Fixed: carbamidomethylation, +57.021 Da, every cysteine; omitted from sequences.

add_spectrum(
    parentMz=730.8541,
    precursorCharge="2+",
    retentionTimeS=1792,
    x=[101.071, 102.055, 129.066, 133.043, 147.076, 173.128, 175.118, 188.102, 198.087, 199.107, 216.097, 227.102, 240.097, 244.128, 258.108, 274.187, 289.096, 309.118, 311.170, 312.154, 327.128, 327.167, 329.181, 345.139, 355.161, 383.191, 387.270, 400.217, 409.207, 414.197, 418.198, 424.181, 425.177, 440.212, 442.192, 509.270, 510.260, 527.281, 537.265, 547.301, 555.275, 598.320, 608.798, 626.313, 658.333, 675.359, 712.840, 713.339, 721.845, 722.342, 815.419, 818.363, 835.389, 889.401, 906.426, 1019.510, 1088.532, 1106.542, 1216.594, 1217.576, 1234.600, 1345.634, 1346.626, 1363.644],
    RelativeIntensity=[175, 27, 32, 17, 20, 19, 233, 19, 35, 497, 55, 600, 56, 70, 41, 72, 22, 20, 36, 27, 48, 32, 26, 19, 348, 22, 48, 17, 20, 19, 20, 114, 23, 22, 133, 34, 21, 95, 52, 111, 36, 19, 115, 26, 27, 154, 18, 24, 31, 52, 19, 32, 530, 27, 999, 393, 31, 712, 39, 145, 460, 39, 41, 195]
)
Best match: PEQSLACQCLVR
Probability correct: 99%
Formula: C59H101N19O20S2; Backbone bonds with an ion: 11 of 11; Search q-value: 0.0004; Protein match: Beta-lactoglobulin (LGB, P02754); Position in protein: 129-140; Protein's organism: Bos taurus; Precursor neutral mass: 1459.694 Da; Order not fixed by the main ion series: none
Marked peaks: {"175.118": "y1", "274.187": "y2", "387.270": "y3", "547.301": "y4", "675.359": "y5", "835.389": "y6", "418.198": "y6 2+", "906.426": "y7", "1019.510": "y8", "510.260": "y8 2+", "1106.542": "y9", "1234.600": "y10", "1363.644": "y11", "227.102": "b2", "355.161": "b3", "442.192": "b4", "555.275": "b5", "626.313": "b6", "658.333": "y5-NH3", "818.363": "y6-NH3", "889.401": "y7-NH3", "1088.532": "y9-H2O", "1216.594": "y10-H2O", "1217.576": "y10-NH3", "608.798": "y10-H2O 2+", "1345.634": "y11-H2O", "1346.626": "y11-NH3", "424.181": "b4-H2O", "537.265": "b5-H2O", "199.107": "a2", "327.167": "a3", "414.197": "a4", "527.281": "a5", "598.320": "a6", "721.845": "parent-H2O 2+", "722.342": "parent-NH3 2+", "188.102": "int(QS-CO)", "198.087": "int(QS-H2O)", "216.097": "int(QS)", "240.097": "int(EQ-H2O)", "258.108": "int(EQ)", "289.096": "int(CQ)", "311.170": "int(QSL-H2O)", "327.128": "int(EQS-H2O)", "329.181": "int(QSL)", "345.139": "int(EQS)", "400.217": "int(QSLA)", "101.071": "imm(Q)", "102.055": "imm(E)", "133.043": "imm(C(cam))"}

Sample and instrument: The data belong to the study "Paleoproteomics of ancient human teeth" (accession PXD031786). The sample was prepared from Homo sapiens. Sample details: material: ancient tooth. Digestion was done with trypsin. The peptides were measured on Orbitrap Exploris 480.